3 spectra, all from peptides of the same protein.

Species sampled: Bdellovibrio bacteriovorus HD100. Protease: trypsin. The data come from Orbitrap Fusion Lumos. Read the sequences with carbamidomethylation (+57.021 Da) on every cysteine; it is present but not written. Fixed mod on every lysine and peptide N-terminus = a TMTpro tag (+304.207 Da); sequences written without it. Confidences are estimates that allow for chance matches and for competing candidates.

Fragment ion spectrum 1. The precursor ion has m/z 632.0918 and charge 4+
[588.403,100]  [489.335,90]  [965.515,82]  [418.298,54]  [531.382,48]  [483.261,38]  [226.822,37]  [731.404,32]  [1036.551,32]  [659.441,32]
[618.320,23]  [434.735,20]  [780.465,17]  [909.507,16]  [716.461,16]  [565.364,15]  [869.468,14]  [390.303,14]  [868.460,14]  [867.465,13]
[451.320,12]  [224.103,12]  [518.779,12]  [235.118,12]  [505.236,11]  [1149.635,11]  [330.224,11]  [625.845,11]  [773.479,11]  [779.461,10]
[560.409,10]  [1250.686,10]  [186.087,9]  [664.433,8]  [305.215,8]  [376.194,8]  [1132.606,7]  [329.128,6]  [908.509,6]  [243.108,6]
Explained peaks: internal GQ = 186.087; internal PH = 235.118; internal GGQ = 243.108; cleaved tag = 305.215; y3 = 376.194; a1 = 390.303; b1 = 418.298; y7^2 = 434.735; y8^2 = 483.261; b2 = 489.335; y4 = 505.236; y9^2 = 518.779; a3 = 560.409; b3 = 588.403; y5 = 618.320; y11^2 = 625.845; b4 = 659.441; b5 = 716.461; y6 = 731.404; b6 = 773.479; y7 = 868.460; y7 isotope = 869.468; y8 = 965.515; y9 = 1036.551; b19^2 = 1132.606; y10 = 1149.635; y11 = 1250.686
Suggested sequence: IAVAGGQENMTLAPHLLENSR
ID confidence: 0.99

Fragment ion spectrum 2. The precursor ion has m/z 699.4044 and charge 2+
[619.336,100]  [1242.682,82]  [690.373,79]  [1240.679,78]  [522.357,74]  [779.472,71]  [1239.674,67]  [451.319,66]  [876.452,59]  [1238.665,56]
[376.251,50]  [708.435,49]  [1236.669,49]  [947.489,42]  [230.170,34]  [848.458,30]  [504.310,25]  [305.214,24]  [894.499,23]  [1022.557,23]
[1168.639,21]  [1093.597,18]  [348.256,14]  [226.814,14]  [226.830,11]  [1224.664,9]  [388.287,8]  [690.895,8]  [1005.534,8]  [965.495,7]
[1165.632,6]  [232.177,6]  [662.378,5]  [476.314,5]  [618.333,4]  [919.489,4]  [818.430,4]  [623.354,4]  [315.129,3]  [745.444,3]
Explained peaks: cleaved tag = 305.214; internal QDA = 315.129; a1 = 348.256; b1 = 376.251; y1 = 451.319; a2 = 476.314; b2 = 504.310; y2 = 522.357; b3 = 619.336; a4 = 662.378; b4 = 690.373; prec-NH3^2 = 690.895; y3 = 708.435; y4 = 779.472; a5 = 848.458; b5 = 876.452; y5 = 894.499; a6 = 919.489; b6 = 947.489; y6-NH3 = 1005.534; y6 = 1022.557
Suggested sequence: AQDAWAK
ID confidence: 0.99

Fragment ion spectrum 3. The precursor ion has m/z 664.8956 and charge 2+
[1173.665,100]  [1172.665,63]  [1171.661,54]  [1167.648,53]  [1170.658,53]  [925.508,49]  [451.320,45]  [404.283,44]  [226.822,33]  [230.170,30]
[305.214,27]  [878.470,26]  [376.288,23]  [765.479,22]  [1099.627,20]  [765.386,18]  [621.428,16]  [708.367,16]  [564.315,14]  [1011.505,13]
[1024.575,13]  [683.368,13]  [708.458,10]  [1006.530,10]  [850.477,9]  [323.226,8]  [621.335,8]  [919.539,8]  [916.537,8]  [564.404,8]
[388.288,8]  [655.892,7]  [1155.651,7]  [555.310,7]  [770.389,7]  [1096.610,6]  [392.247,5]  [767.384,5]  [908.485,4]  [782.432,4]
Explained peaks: cleaved tag = 305.214; a1 = 376.288; b1 = 404.283; y1 = 451.320; b2 = 564.315; y2 = 564.404; b3 = 621.335; y3 = 621.428; prec-H2O^2 = 655.892; b4 = 708.367; y4 = 708.458; b5 = 765.386; y5 = 765.479; a6 = 850.477; b6 = 878.470; y6-NH3 = 908.485; y6 = 925.508
Suggested sequence: VCGSGLK
ID confidence: 0.99

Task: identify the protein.
Probable acetyl-CoA acetyltransferase (Bd2095, Q6MLB9).

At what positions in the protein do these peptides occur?
VCGSGLK (87-93), IAVAGGQENMTLAPHLLENSR (109-129), AQDAWAK (186-192).

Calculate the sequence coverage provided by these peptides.
The sequence coverage is 35 of 391 residues, equal to 9%.